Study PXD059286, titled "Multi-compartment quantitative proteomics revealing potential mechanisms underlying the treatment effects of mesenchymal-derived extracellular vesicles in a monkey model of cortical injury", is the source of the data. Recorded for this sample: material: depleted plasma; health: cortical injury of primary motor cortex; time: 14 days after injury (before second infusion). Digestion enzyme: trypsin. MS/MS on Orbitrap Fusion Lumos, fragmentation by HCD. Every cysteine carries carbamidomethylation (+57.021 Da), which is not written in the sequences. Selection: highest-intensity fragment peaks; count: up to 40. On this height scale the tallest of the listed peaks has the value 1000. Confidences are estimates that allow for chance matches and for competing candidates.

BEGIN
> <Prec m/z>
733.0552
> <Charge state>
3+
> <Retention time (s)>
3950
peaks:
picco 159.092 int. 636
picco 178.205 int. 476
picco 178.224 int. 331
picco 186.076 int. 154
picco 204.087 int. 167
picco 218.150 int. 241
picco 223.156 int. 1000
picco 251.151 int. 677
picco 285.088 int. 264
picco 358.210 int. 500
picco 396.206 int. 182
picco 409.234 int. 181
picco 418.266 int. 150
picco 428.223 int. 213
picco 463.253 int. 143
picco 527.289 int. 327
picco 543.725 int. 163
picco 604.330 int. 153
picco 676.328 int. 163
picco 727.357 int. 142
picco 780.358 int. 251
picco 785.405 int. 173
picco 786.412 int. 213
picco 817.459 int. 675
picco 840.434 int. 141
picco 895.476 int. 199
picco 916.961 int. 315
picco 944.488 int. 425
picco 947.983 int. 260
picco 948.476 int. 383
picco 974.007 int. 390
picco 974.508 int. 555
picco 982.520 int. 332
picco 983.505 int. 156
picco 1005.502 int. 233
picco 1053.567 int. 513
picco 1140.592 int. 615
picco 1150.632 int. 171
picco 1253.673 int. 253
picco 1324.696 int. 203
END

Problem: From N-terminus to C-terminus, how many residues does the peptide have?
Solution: Residues: 21.

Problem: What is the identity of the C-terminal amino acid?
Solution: K = lysine.

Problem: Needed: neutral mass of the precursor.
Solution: 2196.144 Da, the result of (m/z minus 1.00728) times 3.

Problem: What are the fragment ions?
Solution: 223.156: a2, 251.151: b2, 1140.592: y11, 974.508: y19²⁺ 13C, 1053.567: y10, 944.488: b9, 974.007: y19²⁺, 982.520: y9, 527.289: y10²⁺, 1253.673: y12, 218.150: y2, 428.223: b8-H2O²⁺, 1324.696: y13, 895.476: y8, 396.206: b3-H2O, 785.405: y16²⁺, 604.330: y6, 418.266: y4

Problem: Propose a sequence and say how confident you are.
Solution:
  HIYTISSAALSASYKADTVAK 0.99

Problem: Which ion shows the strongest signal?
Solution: Peak at m/z 223.156, assigned a2: the first 2 residues (HI), charge 1+, minus CO.

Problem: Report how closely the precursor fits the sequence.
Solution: That is an error of +0.5 ppm, since the calculated m/z is 733.0548.

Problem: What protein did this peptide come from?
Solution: Apolipoprotein B-100 (APOB, F7CEU1), residues 1834 to 1854; number of other genes with the same peptide: 1.

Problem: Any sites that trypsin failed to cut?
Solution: 1 in total, after K15.